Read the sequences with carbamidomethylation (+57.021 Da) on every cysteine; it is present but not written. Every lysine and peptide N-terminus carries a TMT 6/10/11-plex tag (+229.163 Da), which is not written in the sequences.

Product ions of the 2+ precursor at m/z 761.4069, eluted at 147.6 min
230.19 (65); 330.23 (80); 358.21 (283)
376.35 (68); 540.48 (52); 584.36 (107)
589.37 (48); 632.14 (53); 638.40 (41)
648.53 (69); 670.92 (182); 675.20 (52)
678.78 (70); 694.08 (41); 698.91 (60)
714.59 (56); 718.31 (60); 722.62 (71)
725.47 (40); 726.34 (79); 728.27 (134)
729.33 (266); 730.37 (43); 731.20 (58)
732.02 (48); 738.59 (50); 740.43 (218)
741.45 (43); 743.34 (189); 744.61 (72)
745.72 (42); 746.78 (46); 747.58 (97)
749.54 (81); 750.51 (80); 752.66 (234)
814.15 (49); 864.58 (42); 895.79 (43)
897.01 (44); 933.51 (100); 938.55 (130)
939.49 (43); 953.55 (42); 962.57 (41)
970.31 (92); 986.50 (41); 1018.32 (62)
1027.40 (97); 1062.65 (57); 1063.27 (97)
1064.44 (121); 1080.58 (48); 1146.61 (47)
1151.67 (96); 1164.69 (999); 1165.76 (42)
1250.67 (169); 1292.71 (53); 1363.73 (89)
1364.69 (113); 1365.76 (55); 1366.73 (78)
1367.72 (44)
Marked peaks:
y5: 589.37
y7: 938.55
y9: 1164.69
b1: 358.21
b3: 584.36
b4: 747.58
b5: 933.51
b6: 1080.58
b7: 1151.67
b8: 1250.67
y9-H2O: 1146.61
b4-H2O: 729.33
b6-H2O: 1062.65
a1: 330.23
prec-H2O^2+: 752.66
y7 13C: 939.49
y9 13C: 1165.76
Peptide: QPEYWFAVPR, very strong
Mods: only the fixed ones; Formula: C71[13C]4H105N16[15N]O17; Intensity explained: 46%; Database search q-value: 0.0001; From protein: Nuclear receptor coactivator 7 (NCOA7, Q8NI08); Location: 688-697; Species: Homo sapiens; Measured neutral mass: 1520.799 Da

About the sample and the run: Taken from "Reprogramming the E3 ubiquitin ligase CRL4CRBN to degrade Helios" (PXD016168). Species of origin: Homo sapiens. Recorded for this sample: run type: fraction series; strain: Jurkat; material: cells; health: T-cell acute lymphoblastic leukemia cell line; time: 4 hours; tmt channels: vehicle (DMSO) x3, ALV1 1 µM, ALV2 1 µM; fraction: 14. Digestion: trypsin. Which instrument and fragmentation? Orbitrap Fusion Lumos and CID. Low-resolution MS/MS; allow 0.5 m/z on fragment masses.